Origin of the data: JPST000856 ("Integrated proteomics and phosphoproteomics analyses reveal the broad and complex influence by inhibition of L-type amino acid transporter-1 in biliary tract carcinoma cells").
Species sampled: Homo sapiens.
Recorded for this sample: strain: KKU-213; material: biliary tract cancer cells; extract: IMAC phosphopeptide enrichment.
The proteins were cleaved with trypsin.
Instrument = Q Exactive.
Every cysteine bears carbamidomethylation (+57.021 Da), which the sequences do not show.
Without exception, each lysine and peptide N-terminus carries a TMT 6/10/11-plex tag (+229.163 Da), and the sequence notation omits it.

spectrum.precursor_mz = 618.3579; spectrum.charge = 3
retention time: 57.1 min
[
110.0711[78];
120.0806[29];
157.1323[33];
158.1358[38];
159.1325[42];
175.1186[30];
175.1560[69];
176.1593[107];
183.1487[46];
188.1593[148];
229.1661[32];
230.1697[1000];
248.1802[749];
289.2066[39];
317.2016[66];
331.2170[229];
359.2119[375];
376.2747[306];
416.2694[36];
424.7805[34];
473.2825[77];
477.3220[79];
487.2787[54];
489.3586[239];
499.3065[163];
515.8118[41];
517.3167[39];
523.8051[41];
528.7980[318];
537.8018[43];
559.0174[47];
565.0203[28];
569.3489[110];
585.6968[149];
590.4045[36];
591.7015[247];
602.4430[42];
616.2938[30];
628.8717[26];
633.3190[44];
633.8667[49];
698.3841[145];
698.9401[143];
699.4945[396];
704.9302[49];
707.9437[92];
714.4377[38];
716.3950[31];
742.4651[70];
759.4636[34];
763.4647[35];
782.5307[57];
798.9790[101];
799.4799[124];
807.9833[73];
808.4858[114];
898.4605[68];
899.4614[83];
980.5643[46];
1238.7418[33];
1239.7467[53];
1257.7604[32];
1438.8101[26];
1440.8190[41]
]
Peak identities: 376.27 is y1 +K, 489.36 is y2 +L, 602.44 is y3 +I, 699.49 is y4 +P, 359.21 is b1 +E, 616.29 is b3 +PC, 487.28 is b4++ +K, 782.53 is y5-H3PO4, 698.94 is y8-H3PO4++, 528.80 is b5-H3PO4++, 633.87 is b7-H3PO4++, 331.22 is a1, 585.70 is precursor-H3PO4+++, 230.17 is whole tag
Best match: EPCKT(ph)PILK
Conf.: almost certain, 99%
Formula: C72[13C]12H145N15[15N]3O23PS; Calculated monoisotopic mass: 1852.0502 Da; Error: +0.9 ppm; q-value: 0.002; From protein: Zinc finger protein 518A (ZNF518A, Q6AHZ1); Position in protein: 1007-1015; Species: Homo sapiens; Measured neutral mass: 1852.052 Da